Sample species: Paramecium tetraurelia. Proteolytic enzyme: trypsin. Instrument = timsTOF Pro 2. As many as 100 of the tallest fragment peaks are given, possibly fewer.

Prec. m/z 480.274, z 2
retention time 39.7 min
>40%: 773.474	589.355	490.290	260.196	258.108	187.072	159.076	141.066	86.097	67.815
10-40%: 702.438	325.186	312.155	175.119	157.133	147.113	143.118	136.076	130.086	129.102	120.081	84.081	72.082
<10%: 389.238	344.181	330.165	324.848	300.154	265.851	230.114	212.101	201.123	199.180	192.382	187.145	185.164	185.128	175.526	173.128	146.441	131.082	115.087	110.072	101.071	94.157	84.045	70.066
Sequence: ADALVTELK (secure, 99%)
Mods: none
Elemental formula: C42H74N10O15
Theoretical neutral mass: 958.5335 Da
Matched intensity: 74%
Bond coverage: 7 of 8
Precursor neutral mass: 958.533 Da
Order not fixed by the main ion series: A1-D2
Annotation:
ion	m/z
Imm-V	72.082
Imm-E-H2O	84.045
Imm-K-NH3	84.081
Imm-L/I	86.097
y1-H2O	129.102
y1-NH3	130.086
y1	147.113
internal AL-CO	157.133
a2	159.076
internal VT-CO	173.128
internal AL	185.128
b2	187.072
internal VT	201.123
a3	230.114
b3	258.108
y2	260.196
internal DAL	300.154
internal VTE-H2O	312.155
internal VTE	330.165
internal TEL	344.181
y3	389.238
y4	490.290
y5	589.355
y6	702.438
y7	773.474